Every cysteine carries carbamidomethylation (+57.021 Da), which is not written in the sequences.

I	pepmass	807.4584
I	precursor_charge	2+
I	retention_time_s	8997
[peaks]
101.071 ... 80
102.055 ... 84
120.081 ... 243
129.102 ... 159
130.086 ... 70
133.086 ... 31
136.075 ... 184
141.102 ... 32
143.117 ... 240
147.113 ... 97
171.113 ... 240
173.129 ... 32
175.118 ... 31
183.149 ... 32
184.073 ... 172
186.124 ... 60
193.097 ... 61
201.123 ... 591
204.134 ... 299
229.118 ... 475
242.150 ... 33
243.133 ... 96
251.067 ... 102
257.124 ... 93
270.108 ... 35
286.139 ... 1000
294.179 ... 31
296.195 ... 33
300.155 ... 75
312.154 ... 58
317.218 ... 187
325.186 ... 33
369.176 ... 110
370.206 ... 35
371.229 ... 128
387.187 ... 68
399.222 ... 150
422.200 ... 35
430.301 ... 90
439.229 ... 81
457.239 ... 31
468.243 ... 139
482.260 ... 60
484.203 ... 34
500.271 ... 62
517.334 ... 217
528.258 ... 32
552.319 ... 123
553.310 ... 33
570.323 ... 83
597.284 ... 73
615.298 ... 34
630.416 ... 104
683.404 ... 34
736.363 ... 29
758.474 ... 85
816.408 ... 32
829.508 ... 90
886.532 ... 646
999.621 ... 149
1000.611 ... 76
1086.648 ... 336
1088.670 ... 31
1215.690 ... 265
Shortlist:
#1 DLGLESIGAQLSLLGK: very strong, 99%
Modified residues: none; Formula: C71H124N18O24; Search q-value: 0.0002; Protein: Uncharacterized protein (D9Q98_006194, A0A9D4Z1B3); Position in protein: 40-55
Interpreted peaks: 286.139 is b3, 886.532 is y9, 201.123 is a2, 229.118 is b2, 1086.648 is y11, 204.134 is y2, 1215.690 is y12, 143.117 is internal LG-CO, 171.113 is internal LG, 517.334 is y5, 317.218 is y3, 129.102 is y1-H2O, 399.222 is b4, 999.621 is y10, 371.229 is a4, 630.416 is y6, 147.113 is y1, 243.133 is internal LE, 257.124 is internal GAQ, 430.301 is y4, 829.508 is y8, 758.474 is y7, 102.055 is imm(E), 101.071 is imm(Q), 300.155 is internal GLE, 597.284 is b6-H2O, 130.086 is y1-NH3, 387.187 is internal GLES, 186.124 is y2-H2O, 370.206 is internal IGAQ, 615.298 is b6, 242.150 is internal QL

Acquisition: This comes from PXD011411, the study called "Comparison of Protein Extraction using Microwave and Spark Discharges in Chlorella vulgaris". This one is from Chlorella vulgaris. Experimental condition: material: whole cells; treatment: spark discharge; extract: pellet; time: directly processed. The proteins had been digested by trypsin. Setup: Q Exactive, HCD.